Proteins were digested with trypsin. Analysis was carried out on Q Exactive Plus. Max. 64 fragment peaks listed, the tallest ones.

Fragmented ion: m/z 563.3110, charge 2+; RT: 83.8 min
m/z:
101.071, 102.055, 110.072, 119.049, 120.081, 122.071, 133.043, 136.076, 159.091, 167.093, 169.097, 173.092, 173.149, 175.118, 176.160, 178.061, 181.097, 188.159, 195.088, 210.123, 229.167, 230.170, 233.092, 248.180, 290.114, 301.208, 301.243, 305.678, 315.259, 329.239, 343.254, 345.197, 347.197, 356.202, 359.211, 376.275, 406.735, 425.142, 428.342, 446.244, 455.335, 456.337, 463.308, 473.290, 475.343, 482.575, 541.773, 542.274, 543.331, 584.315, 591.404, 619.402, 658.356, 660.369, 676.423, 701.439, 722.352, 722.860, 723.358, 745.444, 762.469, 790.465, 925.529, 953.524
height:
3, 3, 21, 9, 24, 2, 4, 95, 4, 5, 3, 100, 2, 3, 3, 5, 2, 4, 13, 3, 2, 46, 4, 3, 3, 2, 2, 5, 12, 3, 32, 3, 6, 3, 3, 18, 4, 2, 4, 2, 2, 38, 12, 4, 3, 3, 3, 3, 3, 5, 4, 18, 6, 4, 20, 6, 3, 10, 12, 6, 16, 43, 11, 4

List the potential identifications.
(+229.16)-LLYGNYPG [95%]

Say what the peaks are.
y2 (173.092), b1 (343.254), b2 (456.337), b3 (619.402), b4 (676.423), b5 (790.465), b6 (953.524), a1 (315.259), a2 (428.342), a3 (591.404), a5 (762.469), a6 (925.529), Imm-Y (136.076), cleaved tag (230.170)

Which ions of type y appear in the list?
y2.

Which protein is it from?
Protein HP-25 homolog 2 (Q2KIU3), residues 208 to 215 (shared; other genes: 2).